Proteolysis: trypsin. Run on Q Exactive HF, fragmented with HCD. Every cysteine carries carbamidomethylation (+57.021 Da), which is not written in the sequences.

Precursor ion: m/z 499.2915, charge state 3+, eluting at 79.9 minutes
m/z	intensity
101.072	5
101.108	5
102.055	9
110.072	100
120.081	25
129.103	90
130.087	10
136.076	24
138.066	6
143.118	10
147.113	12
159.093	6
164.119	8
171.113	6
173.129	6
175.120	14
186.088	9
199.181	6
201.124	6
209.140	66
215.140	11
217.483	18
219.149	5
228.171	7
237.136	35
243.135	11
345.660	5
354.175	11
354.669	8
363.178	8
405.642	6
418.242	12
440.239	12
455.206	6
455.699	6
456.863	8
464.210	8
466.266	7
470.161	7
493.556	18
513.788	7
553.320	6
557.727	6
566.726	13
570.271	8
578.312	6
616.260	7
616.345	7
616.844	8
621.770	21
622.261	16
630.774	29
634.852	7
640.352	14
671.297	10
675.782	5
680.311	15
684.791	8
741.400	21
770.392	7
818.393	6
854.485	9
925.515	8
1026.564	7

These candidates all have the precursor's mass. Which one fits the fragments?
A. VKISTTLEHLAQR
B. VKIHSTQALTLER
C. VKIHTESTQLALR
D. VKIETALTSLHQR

Choice D (VKIETALTSLHQR). Matched b and y ions by option: 4 for A, 5 for B, 4 for C and 12 for D.

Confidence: very high, 99%
Peak annotations:
Q immonium	101.072
K immonium	101.108
E immonium	102.055
H immonium	110.072
y1	175.120
b2	228.171
y3	440.239
y12³⁺	466.266
y9²⁺	513.788
y4	553.320
y10²⁺	578.312
y11²⁺	634.852
y5	640.352
y6	741.400
y7	854.485
y8	925.515
y9	1026.564